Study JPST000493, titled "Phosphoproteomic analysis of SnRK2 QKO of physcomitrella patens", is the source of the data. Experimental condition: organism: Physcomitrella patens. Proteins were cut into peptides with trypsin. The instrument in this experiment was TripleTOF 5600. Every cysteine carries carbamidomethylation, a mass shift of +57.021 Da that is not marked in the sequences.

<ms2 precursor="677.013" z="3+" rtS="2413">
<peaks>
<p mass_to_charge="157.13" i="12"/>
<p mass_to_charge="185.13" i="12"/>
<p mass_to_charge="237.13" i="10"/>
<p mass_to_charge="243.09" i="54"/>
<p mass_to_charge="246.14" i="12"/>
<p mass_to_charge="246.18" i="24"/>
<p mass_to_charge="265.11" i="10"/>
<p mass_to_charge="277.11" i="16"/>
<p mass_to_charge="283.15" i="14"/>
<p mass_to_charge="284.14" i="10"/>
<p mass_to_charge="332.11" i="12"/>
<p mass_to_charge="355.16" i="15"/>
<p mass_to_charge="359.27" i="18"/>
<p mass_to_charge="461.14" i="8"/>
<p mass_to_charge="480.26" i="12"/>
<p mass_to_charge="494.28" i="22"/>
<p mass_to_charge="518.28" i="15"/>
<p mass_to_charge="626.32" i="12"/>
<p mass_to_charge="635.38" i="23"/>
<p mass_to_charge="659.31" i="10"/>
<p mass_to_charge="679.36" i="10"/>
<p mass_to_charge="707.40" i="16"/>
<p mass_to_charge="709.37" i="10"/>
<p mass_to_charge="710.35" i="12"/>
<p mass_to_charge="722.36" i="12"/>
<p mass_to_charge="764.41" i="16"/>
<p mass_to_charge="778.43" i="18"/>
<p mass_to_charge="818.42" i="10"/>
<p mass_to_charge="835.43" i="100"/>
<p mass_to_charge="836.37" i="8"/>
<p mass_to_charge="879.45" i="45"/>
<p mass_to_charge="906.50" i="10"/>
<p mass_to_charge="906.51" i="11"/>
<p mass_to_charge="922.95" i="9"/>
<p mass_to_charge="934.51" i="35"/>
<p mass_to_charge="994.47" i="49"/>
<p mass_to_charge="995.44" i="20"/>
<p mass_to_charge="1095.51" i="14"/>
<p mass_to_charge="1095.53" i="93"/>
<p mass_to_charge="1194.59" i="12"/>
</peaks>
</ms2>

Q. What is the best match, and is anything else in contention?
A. {"LAATHVNAGVTDDQ(+0.98)FEIVK": 0.99}

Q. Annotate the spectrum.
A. 246.18 is y2 +VK, 359.27 is y3 +I, 635.38 is y5 +FE, 764.41 is y6 +Q(+0.98), 879.45 is y7 +D, 994.47 is y8 +D, 1095.53 is y9 +T, 1194.59 is y10 +V, 922.95 is y17^2+, 185.13 is b2 +LA, 494.28 is b5 +ATH, 707.40 is b7 +VN, 778.43 is b8 +A, 835.43 is b9 +G, 934.51 is b10 +V, 518.28 is b11^2+ +T, 710.35 is y13-NH3^2+, 818.42 is b9-NH3, 157.13 is a2, 237.13 is HV internal, 332.11 is TDD internal

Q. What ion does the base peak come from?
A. Ion: b9. m/z: 835.43. Corresponds to the first 9 residues (LAATHVNAG), charge 1+.

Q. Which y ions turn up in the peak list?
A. y2, y3, y5, y6, y7, y8, y9, y10 and y17.

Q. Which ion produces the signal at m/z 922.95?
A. m/z 922.95 = y17^2+; the last 17 residues (ATHVNAGVTDDQFEIVK), charge 2+.

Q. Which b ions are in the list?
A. b2, b5, b7, b8, b9, b10 and b11.